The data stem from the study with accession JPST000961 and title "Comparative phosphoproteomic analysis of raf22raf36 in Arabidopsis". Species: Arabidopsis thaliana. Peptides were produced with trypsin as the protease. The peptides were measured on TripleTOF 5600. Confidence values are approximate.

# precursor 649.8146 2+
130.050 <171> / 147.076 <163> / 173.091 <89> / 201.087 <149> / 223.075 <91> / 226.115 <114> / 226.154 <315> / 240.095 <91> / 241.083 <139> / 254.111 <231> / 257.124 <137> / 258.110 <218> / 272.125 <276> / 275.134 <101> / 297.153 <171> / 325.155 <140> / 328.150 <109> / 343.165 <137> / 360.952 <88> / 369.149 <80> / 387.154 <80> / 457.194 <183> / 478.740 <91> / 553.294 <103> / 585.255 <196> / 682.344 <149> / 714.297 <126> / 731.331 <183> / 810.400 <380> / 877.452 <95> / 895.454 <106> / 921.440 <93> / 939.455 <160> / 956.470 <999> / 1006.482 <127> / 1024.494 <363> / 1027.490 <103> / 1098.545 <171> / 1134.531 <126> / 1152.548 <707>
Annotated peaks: y1+ at 147.076 | y2+ at 275.134 | y6+ at 731.331 | y8+ at 956.470 | y8++ at 478.740 | y9+ at 1027.490 | y10+ at 1098.545 | b2+ at 201.087 | b3+ at 272.125 | b4+ at 343.165 | b9+ at 895.454 | b10+ at 1024.494 | b11+ at 1152.548 | y1-NH3+ at 130.050 | y2-H2O+ at 257.124 | y2-NH3+ at 258.110 | y3-NH3+ at 387.154 | y6-NH3+ at 714.297 | y8-NH3+ at 939.455 | b3-H2O+ at 254.111 | b4-H2O+ at 325.155 | b9-H2O+ at 877.452 | b10-H2O+ at 1006.482 | b11-H2O+ at 1134.531 | a2+ at 173.091 | int. PK at 226.154 | int. PTE at 328.150 | int. PTEE at 457.194 | int. PTEEQ at 585.255 | int. PKPTEE at 682.344
Peptide call: EAAAPKPTEEQQ (0.99)
Mods: none; Formula: C54H87N15O22; Theoretical neutral mass: 1297.6150 Da; Precursor mass error: -0.3 ppm; Intensity explained: 82%; Cleavages seen: 7 of 11; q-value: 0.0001; Neutral mass: 1297.615 Da